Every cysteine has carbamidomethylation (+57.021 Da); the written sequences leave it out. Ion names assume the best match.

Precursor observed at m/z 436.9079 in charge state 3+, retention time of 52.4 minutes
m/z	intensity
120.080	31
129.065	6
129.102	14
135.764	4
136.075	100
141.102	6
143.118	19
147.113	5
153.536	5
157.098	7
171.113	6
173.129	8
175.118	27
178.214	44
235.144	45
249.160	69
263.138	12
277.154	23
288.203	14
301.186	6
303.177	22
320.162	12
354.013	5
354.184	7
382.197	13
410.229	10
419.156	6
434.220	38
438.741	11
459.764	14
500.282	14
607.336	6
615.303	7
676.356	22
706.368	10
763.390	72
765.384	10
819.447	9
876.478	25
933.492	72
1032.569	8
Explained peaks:
* 175.118 = y1 +R
* 303.177 = y2 +Q
* 434.220 = y3 +M
* 676.356 = y4 +K[GG]
* 763.390 = y5 +S
* 382.197 = y5++
* 876.478 = y6 +L
* 438.741 = y6++
* 933.492 = y7 +G
* 1032.569 = y8 +V
* 277.154 = b2 +IY
* 249.160 = a2
* 129.102 = int VG-CO
* 143.118 = int GL-CO
* 157.098 = int VG
* 171.113 = int GL
* 235.144 = int YV-CO
* 263.138 = int YV
* 320.162 = int YVG
* 500.282 = int GLSK[GG]
* 136.075 = imm Y
Candidate peptides:
- IYVGLSK[GG]MQR | very high
Modifications: a diglycine remnant of ubiquitin on K7 | Chemical formula: C57H97N17O16S | Monoisotopic mass: 1307.7020 Da | Error: -0.1 ppm | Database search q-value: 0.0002 | Stretches of unproven order: I1-Y2

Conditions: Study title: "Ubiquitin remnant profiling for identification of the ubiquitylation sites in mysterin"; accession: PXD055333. The sample comes from Homo sapiens. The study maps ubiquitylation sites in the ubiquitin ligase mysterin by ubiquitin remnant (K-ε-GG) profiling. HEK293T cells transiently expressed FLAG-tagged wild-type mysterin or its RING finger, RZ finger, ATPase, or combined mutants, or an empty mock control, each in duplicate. Experimental condition: strain: HEK293T; material: cells; genotype: mysterin RING finger mutant (H4014N) overexpression; extract: K-ε-GG ubiquitin remnant peptide enrichment. enzyme=trypsin. The fragmentation method was HCD, and the measurements were made on Orbitrap Fusion Lumos.